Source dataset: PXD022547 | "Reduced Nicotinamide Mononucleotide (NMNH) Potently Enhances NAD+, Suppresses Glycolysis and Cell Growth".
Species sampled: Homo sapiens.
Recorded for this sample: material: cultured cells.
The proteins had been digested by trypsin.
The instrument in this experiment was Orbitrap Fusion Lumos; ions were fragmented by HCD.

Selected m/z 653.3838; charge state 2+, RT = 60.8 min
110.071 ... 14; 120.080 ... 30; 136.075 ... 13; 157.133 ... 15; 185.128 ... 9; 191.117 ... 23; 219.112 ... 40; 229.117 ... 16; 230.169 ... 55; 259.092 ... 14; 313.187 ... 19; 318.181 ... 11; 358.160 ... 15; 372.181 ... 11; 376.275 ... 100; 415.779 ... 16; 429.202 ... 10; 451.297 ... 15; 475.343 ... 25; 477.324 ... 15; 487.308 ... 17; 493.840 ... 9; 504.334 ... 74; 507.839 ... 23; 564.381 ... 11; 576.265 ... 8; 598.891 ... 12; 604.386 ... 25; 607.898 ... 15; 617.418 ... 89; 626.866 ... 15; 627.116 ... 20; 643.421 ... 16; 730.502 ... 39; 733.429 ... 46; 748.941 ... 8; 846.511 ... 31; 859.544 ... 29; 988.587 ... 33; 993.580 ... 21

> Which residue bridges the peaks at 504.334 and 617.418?
The match is leucine or isoleucine (L/I): gap 113.084, residue mass 113.084.

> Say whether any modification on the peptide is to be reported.
Affirmative: a TMT 6/10/11-plex tag on K9.

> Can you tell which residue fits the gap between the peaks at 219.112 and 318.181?
A residue mass of 99.068, that of valine (V), matches the observed gap of 99.069.

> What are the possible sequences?
1. FAVEEIIQK[TMT6plex], almost certain

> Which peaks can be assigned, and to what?
y1 at 376.275, y3 at 617.418, y2 at 504.334, cleaved tag at 230.169, b2 at 219.112, y4 at 730.502, y6 at 988.587, Imm-F at 120.080, y5 at 859.544, a2 at 191.117, y2-17 at 487.308, internal VE at 229.117, internal VEE at 358.160, internal EE at 259.092, b3 at 318.181, b5 at 576.265

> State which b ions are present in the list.
b2, b3 and b5.